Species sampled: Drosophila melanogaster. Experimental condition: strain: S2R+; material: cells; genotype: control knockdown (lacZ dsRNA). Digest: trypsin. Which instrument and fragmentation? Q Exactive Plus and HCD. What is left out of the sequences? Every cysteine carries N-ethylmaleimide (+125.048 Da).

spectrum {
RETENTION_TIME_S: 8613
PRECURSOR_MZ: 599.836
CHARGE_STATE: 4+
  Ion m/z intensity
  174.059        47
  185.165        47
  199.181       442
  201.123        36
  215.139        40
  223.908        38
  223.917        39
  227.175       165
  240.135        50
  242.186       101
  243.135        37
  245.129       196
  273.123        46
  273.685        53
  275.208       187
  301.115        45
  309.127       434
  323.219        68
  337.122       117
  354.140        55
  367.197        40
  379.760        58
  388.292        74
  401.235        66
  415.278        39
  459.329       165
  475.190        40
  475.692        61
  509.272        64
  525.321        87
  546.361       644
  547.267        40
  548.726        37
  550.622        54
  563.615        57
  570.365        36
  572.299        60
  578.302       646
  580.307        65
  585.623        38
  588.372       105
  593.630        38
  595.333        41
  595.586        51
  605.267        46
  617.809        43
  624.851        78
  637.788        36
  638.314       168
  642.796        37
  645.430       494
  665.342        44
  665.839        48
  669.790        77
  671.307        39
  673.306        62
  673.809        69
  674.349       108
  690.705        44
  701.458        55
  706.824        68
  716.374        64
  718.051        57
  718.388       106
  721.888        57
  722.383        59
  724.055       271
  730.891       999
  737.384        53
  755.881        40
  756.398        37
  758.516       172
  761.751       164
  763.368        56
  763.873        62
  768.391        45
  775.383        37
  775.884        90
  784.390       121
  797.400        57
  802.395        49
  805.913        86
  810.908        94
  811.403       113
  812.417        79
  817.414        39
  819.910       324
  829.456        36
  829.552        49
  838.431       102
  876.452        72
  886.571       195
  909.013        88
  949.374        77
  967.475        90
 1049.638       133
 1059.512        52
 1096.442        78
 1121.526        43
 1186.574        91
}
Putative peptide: LLTDHPKLENGEYGALVSALKK - 99%
Molecular formula: C108H178N28O33 | Monoisotopic mass: 2395.3111 Da | Explained intensity: 56%
Peak annotations:
- a(2), 199.181
- internal LT, 215.139
- b(2), 227.175
- internal KL, 242.186
- internal LE, 243.135
- y(5)^2, 273.685
- y(2), 275.208
- internal ENG, 301.115
- y(6)^2, 323.219
- internal TDH, 354.140
- y(7)^2, 379.760
- y(3), 388.292
- y(8)^2, 415.278
- y(4), 459.329
- y(10)^2, 525.321
- y(5), 546.361
- b(5), 580.307
- prec-18^4, 595.333
- prec-18^4 isotope, 595.586
- y(6), 645.430
- b(12)-18^2, 665.342
- b(12)-17^2, 665.839
- b(12)^2, 674.349
- y(20)^3, 724.055
- y(14)-18^2, 730.891
- b(13)^2, 755.881
- y(7), 758.516
- y(21)^3, 761.751
- b(14)-18^2, 775.383
- b(14)-17^2, 775.884
- b(14)^2, 784.390
- b(15)-18^2, 810.908
- b(15)-17^2, 811.403
- b(15)^2, 819.910
- y(8), 829.552
- b(16)^2, 876.452
- y(9), 886.571
- y(17)^2, 909.013
- y(10), 1049.638